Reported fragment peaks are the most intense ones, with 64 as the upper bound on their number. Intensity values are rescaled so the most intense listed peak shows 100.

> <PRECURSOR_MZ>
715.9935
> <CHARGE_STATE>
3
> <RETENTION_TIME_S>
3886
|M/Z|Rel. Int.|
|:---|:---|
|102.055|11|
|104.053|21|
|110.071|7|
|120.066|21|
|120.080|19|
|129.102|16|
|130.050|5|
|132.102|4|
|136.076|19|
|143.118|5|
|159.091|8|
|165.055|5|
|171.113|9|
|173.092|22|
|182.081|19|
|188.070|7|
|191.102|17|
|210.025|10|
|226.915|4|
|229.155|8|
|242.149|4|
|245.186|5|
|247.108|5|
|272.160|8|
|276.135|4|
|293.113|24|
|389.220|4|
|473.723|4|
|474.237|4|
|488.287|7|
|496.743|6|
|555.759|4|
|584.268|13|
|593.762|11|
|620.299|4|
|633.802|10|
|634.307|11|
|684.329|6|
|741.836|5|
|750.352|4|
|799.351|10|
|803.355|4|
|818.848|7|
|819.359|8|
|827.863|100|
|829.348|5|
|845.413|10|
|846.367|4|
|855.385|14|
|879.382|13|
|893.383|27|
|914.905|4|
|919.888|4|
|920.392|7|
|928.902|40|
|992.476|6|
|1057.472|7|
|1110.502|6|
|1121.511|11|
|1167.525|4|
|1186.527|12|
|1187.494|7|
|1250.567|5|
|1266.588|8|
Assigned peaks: 120.066 y1, 191.102 y2, 750.352 b7, 1110.502 b10, 555.759 b10^2, 1167.525 b11, 584.268 b11^2, 1266.588 b12, 633.802 b12^2, 684.329 b13^2, 741.836 b14^2, 799.351 b15^2, 827.863 b16^2, 893.383 b17^2, 928.902 b18^2, 102.055 y1-H2O, 173.092 y2-H2O, 272.160 y3-H2O, 474.237 y5-H2O, 818.848 b16-H2O^2, 819.359 b16-NH3^2, 919.888 b18-H2O^2, 920.392 b18-NH3^2, 143.118 int(LG-CO), 171.113 int(LG), 242.149 int(AVA), 104.053 M immonium, 110.071 H immonium, 634.307 b12^2 iso1
Rank 1: AGHDNRVSC(cam)LGVTDDGMAVAT
Confidence in the match: confident
Modifications: carbamidomethylation on C9 | Elemental formula: C85H140N28O33S2 | Monoisotopic mass: 2144.9579 Da | Mass error: +0.4 ppm | Explained intensity: 57% | Cleavages seen: 12 of 20 | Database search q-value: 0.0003 | Observed mass: 2144.959 Da | Specificity: one end was not made by the enzyme

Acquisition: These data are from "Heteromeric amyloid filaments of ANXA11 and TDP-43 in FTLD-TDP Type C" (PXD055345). The sample derives from Homo sapiens. Experimental condition: material: prefrontal cortex, sarkosyl-insoluble filament extract; clinical group: FTLD-TDP type C; extract: sarkosyl-insoluble, chymotrypsin digest; fraction: 1. Proteins were cut into peptides with chymotrypsin. Fragmentation by HCD; spectra measured on Q Exactive Plus.